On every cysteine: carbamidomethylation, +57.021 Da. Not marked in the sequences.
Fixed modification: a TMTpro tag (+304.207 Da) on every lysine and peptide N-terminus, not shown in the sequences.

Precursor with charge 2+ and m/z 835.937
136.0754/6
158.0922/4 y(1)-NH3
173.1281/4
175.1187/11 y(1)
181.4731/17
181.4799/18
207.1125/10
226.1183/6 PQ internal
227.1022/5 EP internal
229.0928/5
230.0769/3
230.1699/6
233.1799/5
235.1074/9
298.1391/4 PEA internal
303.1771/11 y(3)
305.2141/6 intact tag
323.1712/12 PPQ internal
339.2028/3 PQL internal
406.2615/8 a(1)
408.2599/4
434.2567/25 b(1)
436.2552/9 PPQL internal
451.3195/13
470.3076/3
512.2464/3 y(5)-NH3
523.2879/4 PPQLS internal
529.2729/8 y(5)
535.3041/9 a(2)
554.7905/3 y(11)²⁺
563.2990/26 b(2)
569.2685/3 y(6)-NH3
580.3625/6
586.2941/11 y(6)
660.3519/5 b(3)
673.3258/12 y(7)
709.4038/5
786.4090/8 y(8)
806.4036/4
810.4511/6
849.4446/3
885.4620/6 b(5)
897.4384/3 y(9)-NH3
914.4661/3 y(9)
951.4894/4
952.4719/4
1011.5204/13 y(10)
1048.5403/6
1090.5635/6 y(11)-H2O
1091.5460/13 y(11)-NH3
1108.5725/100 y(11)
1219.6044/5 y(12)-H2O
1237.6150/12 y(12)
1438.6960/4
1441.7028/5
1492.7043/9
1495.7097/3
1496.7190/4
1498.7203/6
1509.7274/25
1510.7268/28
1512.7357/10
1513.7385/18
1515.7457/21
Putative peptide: EEPPQLSGPEAGR
Est. probability: 0.99
Runners-up: none
Mods: only the fixed ones; Elemental formula: C65[13C]7H116N18[15N]2O25; Calculated mass: 1669.8596 Da; Intensity explained: 57%; Cleavages seen: 10 of 12; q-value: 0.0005; Source protein: Protein PRRC2A (Prrc2a, Q7TSC1); Species: Mus musculus; Residues the ladder does not order: P9-E10, A11-G12

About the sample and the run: The study's record names Homo sapiens and Mus musculus. Conditions of this sample: run type: fraction series; material: hippocampus; tmt channels: wild type and Crbn knockout mice (4 each); fraction: 4. The proteins underwent trypsin digestion. MS2 spectra: HCD, acquired on Orbitrap Eclipse.